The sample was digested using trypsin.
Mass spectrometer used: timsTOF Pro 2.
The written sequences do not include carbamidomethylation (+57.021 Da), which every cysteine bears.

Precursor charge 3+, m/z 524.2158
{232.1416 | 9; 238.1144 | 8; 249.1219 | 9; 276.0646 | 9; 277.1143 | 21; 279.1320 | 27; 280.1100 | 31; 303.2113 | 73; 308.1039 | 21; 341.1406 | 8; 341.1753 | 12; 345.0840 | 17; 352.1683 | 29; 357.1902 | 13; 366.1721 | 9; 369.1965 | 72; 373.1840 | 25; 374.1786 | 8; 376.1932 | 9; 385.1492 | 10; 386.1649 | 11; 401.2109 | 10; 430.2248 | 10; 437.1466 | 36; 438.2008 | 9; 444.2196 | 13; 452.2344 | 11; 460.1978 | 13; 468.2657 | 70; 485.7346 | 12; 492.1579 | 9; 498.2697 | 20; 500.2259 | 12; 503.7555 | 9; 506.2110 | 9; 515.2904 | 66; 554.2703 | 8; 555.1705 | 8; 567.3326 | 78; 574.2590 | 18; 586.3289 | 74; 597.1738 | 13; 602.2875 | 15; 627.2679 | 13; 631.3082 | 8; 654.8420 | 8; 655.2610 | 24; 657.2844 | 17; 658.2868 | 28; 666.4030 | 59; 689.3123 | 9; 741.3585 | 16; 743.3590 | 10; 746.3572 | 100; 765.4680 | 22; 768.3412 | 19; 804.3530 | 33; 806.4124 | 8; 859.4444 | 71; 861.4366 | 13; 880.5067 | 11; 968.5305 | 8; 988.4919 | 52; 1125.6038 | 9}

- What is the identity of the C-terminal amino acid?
  That is arginine (R).

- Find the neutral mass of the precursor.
  Evaluating 3 × (m/z − 1.00728) gives 1569.626 Da.

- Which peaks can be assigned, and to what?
  303.2113 y2, 515.2904 y4, 586.3289 y5, 746.3572 y6, 859.4444 y7, 430.2248 y7++, 988.4919 y8, 276.0646 b2, 401.2109 y3-NH3, 498.2697 y4-NH3, 485.7346 y8-H2O++, 437.1466 internal CFE, 597.1738 internal CCFE

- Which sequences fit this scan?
  * DCCFEICAPDKR (prob. 99%)
Likely also present: FPQASASDVVVVHGR, charge 3, m/z 523.61; its peaks: 232.1416 y2, 369.1965 y3, 373.1840 b3, 444.2196 b4, 468.2657 y4, 567.3326 y5, 602.2875 b6, 666.4030 y6, 765.4680 y7, 804.3530 b8, 1125.6038 y11